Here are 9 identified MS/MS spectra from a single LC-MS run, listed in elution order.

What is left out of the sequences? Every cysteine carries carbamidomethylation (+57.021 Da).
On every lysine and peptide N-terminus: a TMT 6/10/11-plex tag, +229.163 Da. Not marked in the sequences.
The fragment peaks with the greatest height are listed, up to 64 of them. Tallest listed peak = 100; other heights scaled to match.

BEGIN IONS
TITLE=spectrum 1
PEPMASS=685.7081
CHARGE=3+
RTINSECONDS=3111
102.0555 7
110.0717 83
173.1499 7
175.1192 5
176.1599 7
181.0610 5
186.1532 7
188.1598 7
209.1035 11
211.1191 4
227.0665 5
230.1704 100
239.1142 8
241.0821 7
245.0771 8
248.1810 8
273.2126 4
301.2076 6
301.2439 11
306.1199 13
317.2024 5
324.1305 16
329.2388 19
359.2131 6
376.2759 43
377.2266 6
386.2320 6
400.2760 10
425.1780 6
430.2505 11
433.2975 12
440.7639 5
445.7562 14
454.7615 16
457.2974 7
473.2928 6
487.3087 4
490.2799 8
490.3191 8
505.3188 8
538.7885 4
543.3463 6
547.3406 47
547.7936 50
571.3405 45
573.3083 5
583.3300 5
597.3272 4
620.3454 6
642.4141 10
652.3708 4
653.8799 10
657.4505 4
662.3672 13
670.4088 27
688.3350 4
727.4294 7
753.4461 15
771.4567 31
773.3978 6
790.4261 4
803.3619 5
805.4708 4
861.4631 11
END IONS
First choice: VAGNVTHADVAQDGGGK as its M+1 isotope
Reliability: 0.99
Theoretical neutral mass: 2053.0958 Da
Explained intensity: 76%
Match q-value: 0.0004
Peak annotations: 230.17 is cleaved tag; 110.07 is immonium H; 547.79 is b9^2+; 547.34 is y4; 571.34 is b4; 376.28 is y1; 771.46 is b6; 670.41 is b5; 329.24 is b1; 324.13 is int(HAD); 454.76 is b7^2+; 753.45 is b6-H2O; 445.76 is b7-H2O^2+; 662.37 is y5; 433.30 is y2; 861.46 is y7; 209.10 is int(HA); 301.24 is a1; 400.28 is b2; 642.41 is a5; 490.32 is y3; 239.11 is int(TH); 490.28 is b8^2+; 457.30 is b3; 425.18 is int(THAD); 543.35 is a4; 773.40 is y6-NH3; 473.29 is y3-NH3; 597.33 is b10^2+; 211.12 is int(TH-CO); 790.43 is y6; 538.79 is b9-H2O^2+

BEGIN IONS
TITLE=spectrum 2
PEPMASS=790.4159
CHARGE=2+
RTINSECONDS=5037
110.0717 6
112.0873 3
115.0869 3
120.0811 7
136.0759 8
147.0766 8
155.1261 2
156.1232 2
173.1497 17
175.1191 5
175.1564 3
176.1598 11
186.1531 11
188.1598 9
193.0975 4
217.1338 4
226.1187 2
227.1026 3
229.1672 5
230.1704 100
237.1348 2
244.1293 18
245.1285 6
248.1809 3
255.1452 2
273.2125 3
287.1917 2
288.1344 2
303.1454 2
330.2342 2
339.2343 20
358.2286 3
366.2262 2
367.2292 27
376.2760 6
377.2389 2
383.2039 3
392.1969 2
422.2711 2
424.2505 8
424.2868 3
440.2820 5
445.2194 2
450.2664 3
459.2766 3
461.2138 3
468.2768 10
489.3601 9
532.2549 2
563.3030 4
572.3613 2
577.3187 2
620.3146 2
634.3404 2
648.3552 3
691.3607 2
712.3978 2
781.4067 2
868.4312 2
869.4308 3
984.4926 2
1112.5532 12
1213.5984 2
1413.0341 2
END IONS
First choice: HTPFFTGYRPQ
Reliability: 0.99
Theoretical neutral mass: 1578.8146 Da
Explained intensity: 60%
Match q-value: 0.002
Protein match: Elongation factor Tu, chloroplastic (tufA, Q4G342)
Position in protein: 328-338
Peak annotations: 230.17 is cleaved tag; 367.23 is b1; 339.23 is a1; 244.13 is y2; 1112.55 is y9; 468.28 is b2; 136.08 is immonium Y; 147.08 is y1; 120.08 is immonium F; 110.07 is immonium H; 440.28 is a2; 227.10 is y2-NH3; 383.20 is y3-NH3; 450.27 is b2-H2O; 112.09 is immonium R-NH3; 392.20 is int(PFF); 868.43 is y7; 620.31 is y5; 781.41 is precursor-H2O^2+; 226.12 is y2-H2O; 712.40 is b4; 1213.60 is y10

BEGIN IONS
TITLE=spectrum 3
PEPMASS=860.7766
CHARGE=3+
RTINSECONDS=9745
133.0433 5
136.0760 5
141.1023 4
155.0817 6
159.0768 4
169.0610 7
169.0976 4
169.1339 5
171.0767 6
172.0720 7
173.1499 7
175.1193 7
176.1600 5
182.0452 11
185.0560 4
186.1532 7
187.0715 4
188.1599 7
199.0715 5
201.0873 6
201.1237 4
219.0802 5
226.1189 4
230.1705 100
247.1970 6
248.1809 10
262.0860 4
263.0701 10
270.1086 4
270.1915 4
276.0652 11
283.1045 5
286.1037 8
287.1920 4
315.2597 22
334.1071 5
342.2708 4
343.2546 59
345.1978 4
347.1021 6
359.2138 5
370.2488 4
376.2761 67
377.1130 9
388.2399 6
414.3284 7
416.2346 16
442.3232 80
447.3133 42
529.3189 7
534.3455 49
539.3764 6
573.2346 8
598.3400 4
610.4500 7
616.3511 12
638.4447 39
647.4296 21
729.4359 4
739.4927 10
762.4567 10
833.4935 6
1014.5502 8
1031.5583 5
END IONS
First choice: IVPVTCDAEGNVDM[Oxidation]ADLSAK as its M+1 isotope
Reliability: 0.98
Theoretical neutral mass: 2578.3024 Da
Explained intensity: 76%
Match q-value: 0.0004
Protein match: Glycine cleavage system P protein (EHUX00137_LOCUS7302, A0A7S3W3A5)
Position in protein: 657-676
Peak annotations: 230.17 is cleaved tag; 442.32 is b2; 376.28 is y1; 343.25 is b1; 534.35 is y3; 447.31 is y2; 638.44 is b4; 315.26 is a1; 647.43 is y4; 276.07 is int(CD); 762.46 is y5; 739.49 is b5; 263.07 is int(DM[Oxidation]); 377.11 is int(TCD); 1014.55 is b7; 573.23 is int(PVTCD); 414.33 is a2; 172.07 is int(GN); 610.45 is a4; 347.10 is int(CDA); 201.09 is int(AE); 539.38 is b3; 833.49 is y6; 334.11 is int(DM[Oxidation]A); 133.04 is immonium C(cam); 1031.56 is y8-CH4SO; 219.08 is int(M[Oxidation]A); 159.08 is int(SA); 187.07 is int(DA); 201.12 is int(VT); 262.09 is int(TC)

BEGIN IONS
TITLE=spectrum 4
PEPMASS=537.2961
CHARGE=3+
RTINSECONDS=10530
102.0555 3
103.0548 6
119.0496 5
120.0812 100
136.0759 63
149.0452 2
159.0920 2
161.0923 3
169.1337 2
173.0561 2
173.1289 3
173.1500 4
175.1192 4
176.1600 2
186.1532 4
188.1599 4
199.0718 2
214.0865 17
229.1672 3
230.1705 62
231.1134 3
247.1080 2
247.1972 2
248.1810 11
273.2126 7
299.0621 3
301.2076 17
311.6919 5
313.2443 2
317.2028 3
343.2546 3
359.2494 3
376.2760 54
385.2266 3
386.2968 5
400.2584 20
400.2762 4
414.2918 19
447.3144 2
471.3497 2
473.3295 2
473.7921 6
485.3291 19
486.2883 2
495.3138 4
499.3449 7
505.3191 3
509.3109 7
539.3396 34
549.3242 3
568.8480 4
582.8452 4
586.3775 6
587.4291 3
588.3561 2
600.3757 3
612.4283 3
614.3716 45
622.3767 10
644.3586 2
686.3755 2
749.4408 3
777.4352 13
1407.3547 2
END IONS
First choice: ALAEYFM[Oxidation]YK
Reliability: 0.99
Theoretical neutral mass: 1608.8627 Da
Explained intensity: 71%
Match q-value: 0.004
Protein match: ATP synthase subunit alpha, chloroplastic (atpA, Q4G397)
Position in protein: 245-253
Peak annotations: 120.08 is immonium F; 136.08 is immonium Y; 230.17 is cleaved tag; 376.28 is y1; 614.37 is b4; 539.34 is y2; 485.33 is b3; 414.29 is b2; 301.21 is b1; 777.44 is b5; 622.38 is y3-CH4SO; 273.21 is a1; 586.38 is a4; 386.30 is a2; 749.44 is a5; 102.06 is immonium E; 359.25 is y1-NH3; 686.38 is y3

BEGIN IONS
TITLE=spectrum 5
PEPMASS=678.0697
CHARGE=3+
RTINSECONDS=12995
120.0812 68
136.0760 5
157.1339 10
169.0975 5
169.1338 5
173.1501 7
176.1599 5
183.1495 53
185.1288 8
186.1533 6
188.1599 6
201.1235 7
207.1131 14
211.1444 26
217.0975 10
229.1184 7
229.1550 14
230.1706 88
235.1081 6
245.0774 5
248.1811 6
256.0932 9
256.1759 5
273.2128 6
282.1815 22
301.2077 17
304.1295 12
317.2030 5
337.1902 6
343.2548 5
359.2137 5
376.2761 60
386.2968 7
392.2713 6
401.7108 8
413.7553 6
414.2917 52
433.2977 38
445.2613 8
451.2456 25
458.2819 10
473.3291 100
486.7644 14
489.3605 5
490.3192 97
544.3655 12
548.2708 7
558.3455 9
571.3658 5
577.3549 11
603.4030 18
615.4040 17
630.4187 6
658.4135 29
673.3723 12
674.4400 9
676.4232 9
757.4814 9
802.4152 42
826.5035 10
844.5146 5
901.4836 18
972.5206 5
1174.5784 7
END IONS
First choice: ALPFVSFSEPIAAPK
Reliability: 0.99
Theoretical neutral mass: 2031.1810 Da
Explained intensity: 45%
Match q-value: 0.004
Peak annotations: 473.33 is y2; 230.17 is cleaved tag; 120.08 is immonium F; 376.28 is y1; 414.29 is b2; 658.41 is b4; 282.18 is int(PIA); 615.40 is y4; 301.21 is b1; 544.37 is y3; 826.50 is b6-H2O; 757.48 is b5; 386.30 is a2; 273.21 is a1; 630.42 is a4; 844.51 is b6

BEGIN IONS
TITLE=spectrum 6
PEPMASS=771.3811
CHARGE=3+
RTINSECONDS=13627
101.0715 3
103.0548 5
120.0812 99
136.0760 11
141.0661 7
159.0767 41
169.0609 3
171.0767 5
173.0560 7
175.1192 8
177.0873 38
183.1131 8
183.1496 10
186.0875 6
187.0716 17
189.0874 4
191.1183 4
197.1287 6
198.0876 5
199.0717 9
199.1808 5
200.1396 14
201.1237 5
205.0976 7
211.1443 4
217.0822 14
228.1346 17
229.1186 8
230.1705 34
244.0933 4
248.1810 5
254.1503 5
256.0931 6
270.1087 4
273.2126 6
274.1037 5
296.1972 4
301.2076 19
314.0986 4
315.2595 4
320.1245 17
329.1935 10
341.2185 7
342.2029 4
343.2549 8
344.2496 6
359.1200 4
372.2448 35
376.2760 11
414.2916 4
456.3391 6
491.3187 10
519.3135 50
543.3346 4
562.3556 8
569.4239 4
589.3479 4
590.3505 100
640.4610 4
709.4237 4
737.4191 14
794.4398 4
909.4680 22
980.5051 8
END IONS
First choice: AAFAFGDADTDGQINLLDASA
Reliability: 0.90
Theoretical neutral mass: 2311.1171 Da
Explained intensity: 80%
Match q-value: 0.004
Peak annotations: 590.35 is b4; 120.08 is immonium F; 519.31 is b3; 159.08 is y2-H2O; 177.09 is y2; 372.24 is b2; 230.17 is cleaved tag; 909.47 is b7; 301.21 is b1; 320.12 is int(FGD); 228.13 is int(IN); 187.07 is int(DA); 217.08 is int(DT); 737.42 is b5; 200.14 is int(IN-CO); 491.32 is a3; 199.07 is int(DT-H2O); 229.12 is int(LD); 980.51 is b8; 562.36 is a4; 341.22 is int(INL); 173.06 is int(GD); 205.10 is int(FG); 273.21 is a1; 256.09 is int(TDG-H2O); 186.09 is int(GQ); 344.25 is a2; 201.12 is int(LD-CO); 274.10 is int(TDG); 794.44 is b6; 189.09 is int(DT-CO); 359.12 is int(GDAD); 709.42 is a5; 342.20 is int(LLD); 244.09 is int(GDA); 101.07 is immonium Q

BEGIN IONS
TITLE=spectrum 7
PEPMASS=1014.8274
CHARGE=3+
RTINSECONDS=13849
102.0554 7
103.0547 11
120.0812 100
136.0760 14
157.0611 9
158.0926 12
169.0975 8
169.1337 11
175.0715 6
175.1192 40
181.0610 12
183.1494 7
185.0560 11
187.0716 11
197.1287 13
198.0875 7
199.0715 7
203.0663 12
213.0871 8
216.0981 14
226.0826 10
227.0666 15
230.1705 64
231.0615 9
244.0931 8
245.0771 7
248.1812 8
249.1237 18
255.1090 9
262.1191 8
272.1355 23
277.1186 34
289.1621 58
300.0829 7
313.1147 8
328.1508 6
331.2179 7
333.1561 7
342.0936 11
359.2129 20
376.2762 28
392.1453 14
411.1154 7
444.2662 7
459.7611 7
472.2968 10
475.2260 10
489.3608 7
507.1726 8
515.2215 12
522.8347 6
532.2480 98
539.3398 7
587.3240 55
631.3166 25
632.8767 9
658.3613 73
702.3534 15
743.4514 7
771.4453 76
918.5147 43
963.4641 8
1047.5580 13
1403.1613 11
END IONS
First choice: EIDALFEDDSQLISSGENFAVGGENR as its M+1 isotope
Reliability: 0.99
Theoretical neutral mass: 3040.4464 Da
Explained intensity: 81%
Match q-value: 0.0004
Protein match: Uncharacterized protein (EMIHUDRAFT_112318, R1DC45)
Position in protein: 118-143
Peak annotations: 120.08 is immonium F; 532.25 is y5; 771.45 is b5; 658.36 is b4; 230.17 is cleaved tag; 289.16 is y2; 587.32 is b3; 918.51 is b6; 175.12 is y1; 277.12 is int(FE); 631.32 is y6; 272.14 is y2-NH3; 359.21 is b1; 249.12 is int(FE-CO); 702.35 is y7; 227.07 is int(ED-H2O); 216.10 is int(SQ); 392.15 is int(FED); 1047.56 is b7; 203.07 is int(DS); 158.09 is y1-NH3; 515.22 is y5-NH3; 185.06 is int(DS-H2O); 187.07 is int(DA); 472.30 is b2; 226.08 is int(EN-H2O); 475.23 is y4; 157.06 is int(SS-H2O); 231.06 is int(DD); 244.09 is int(EN); 507.17 is int(FEDD); 963.46 is y9; 262.12 is int(NF); 102.06 is immonium E; 331.22 is a1; 245.08 is int(ED); 198.09 is int(SQ-H2O); 333.16 is int(NFA); 743.45 is a5; 175.07 is int(SS)

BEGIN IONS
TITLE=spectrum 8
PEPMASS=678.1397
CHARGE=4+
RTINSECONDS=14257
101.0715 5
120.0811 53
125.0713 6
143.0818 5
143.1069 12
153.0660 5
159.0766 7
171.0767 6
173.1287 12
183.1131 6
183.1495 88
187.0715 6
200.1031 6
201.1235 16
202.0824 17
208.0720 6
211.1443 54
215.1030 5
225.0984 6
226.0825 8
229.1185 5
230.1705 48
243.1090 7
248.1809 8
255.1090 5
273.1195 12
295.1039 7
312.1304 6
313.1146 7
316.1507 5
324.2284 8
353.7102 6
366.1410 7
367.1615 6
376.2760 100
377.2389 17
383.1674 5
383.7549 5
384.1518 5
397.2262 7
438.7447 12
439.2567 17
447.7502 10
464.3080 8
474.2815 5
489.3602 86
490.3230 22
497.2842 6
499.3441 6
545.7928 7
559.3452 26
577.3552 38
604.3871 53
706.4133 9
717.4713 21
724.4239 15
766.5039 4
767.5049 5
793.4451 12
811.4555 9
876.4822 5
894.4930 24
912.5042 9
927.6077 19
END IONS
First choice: FISFSTVDAAQNSAIPLLDLK as its M+1 isotope
Reliability: 0.99
Theoretical neutral mass: 2707.5202 Da
Explained intensity: 83%
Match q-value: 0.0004
Protein match: Hypothetical chloroplast RF39 (ycf39, Q4G340)
Position in protein: 105-125
Peak annotations: 376.28 is y1; 183.15 is int(IP-CO); 489.36 is y2; 211.14 is int(IP); 604.39 is y3; 120.08 is immonium F; 230.17 is cleaved tag; 577.36 is b3; 559.35 is b3-H2O; 894.49 is b6-H2O; 490.32 is b2; 717.47 is y4; 927.61 is y6; 377.24 is b1; 439.26 is int(PLLD); 202.08 is int(NS); 201.12 is int(IS); 724.42 is b4; 793.45 is b5-H2O; 173.13 is int(IS-CO); 273.12 is int(NSA); 811.46 is b5; 706.41 is b4-H2O; 912.50 is b6; 464.31 is y6^2+; 324.23 is int(IPL); 159.08 is int(SA); 243.11 is int(QN); 200.10 is int(AQ); 183.11 is int(IS-H2O); 187.07 is int(DA); 229.12 is int(LD); 143.08 is int(AA); 316.15 is int(TVD); 215.10 is int(VD); 101.07 is immonium Q; 255.11 is int(NSA-H2O)

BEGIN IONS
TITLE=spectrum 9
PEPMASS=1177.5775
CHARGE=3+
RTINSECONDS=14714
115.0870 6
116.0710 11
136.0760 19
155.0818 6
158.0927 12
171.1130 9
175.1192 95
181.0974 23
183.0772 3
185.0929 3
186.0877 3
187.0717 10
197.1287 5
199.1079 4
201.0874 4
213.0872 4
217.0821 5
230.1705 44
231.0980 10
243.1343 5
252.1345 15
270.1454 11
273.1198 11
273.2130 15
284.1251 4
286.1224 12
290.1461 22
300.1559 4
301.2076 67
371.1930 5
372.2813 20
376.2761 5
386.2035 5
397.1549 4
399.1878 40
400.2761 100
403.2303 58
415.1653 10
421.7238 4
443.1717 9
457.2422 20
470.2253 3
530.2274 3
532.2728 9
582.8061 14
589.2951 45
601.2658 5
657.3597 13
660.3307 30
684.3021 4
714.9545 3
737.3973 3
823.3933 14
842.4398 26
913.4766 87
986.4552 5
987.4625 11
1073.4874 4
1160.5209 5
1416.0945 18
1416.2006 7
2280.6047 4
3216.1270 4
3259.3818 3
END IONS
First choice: AVPCGQAPTAEMATELASELLSSYYAGELDR as its M+1 isotope
Reliability: 0.99
Theoretical neutral mass: 3528.6955 Da
Explained intensity: 86%
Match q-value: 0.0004
Protein match: F-ATPase gamma subunit (ATPase, R1DKU4)
Position in protein: 183-213
Peak annotations: 400.28 is b2; 175.12 is y1; 913.48 is b7; 301.21 is b1; 403.23 is y3; 589.30 is y5; 230.17 is cleaved tag; 399.19 is int(PTAE); 660.33 is y6; 842.44 is b6; 181.10 is int(PT-H2O); 290.15 is y2; 372.28 is a2; 136.08 is immonium Y; 252.13 is int(APT-H2O); 273.21 is a1; 823.39 is y7; 657.36 is b4; 158.09 is y1-NH3; 270.15 is int(APT); 987.46 is y8 isotope; 273.12 is y2-NH3; 231.10 is int(TE); 187.07 is int(GE); 532.27 is y4; 443.17 is int(PCGQ); 171.11 is int(PT-CO); 1160.52 is y10; 197.13 is int(VP); 371.19 is int(AGEL); 386.20 is y3-NH3; 986.46 is y8; 601.27 is int(PTAEMA); 217.08 is int(SE); 243.13 is int(EL); 201.09 is int(AE); 199.11 is int(PT); 1073.49 is y9; 213.09 is int(TE-H2O); 300.16 is int(GEL); 186.09 is int(GQ); 530.23 is int(PTAEM); 183.08 is int(AE-H2O)

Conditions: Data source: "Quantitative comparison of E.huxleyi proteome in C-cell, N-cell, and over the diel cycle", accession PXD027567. Sampled organism(s): Emiliania huxleyi. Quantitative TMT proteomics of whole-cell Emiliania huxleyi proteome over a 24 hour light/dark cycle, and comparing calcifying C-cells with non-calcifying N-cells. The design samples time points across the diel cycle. Enzyme: trypsin. Instrument used: Q Exactive HF. Fragmentation used: HCD.